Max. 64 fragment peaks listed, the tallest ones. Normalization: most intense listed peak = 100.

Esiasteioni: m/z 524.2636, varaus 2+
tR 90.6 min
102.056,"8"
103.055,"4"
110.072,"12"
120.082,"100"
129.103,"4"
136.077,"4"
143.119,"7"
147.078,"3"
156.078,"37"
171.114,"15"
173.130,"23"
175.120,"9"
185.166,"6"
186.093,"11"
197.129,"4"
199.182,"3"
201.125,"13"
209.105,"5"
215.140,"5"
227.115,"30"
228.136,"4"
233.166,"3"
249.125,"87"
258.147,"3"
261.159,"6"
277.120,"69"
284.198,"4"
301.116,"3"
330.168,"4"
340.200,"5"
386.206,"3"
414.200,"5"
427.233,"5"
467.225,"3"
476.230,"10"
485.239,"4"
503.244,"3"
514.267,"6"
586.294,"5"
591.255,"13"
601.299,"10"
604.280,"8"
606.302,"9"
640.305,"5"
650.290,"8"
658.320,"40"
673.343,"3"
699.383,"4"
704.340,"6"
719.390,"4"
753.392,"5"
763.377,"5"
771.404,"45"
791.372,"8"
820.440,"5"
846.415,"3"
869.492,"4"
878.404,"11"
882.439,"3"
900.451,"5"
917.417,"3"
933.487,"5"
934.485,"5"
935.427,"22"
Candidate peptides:
1. FELGSSSIAH 99%
Modified residues: none
Chemical formula: C46H70N12O16
Calculated monoisotopic mass: 1046.5033 Da
Matched intensity: 70%
Bonds covered: 9 of 9
Protein's organism: Homo sapiens
Order not shown by the fragments: none
Peak labels: 156.078 is y1 +H, 227.115 is y2 +A, 340.200 is y3 +I, 427.233 is y4 +S, 514.267 is y5 +S, 601.299 is y6 +S, 658.320 is y7 +G, 771.404 is y8 +L, 386.206 is y8++, 900.451 is y9 +E, 277.120 is b2 +FE, 209.105 is y2-H2O, 640.305 is y7-H2O, 753.392 is y8-H2O, 882.439 is y9-H2O, 249.125 is a2, 143.119 is internal LG-CO, 171.114 is internal LG, 173.130 is internal SI-CO, 201.125 is internal SI, 258.147 is internal LGS, 102.056 is imm. E, 110.072 is imm. H, 120.082 is imm. F

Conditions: The sample was sourced from Homo sapiens. Conditions of this sample: method: Q Exactive, LC-MS/MS. Ions fragmented via HCD.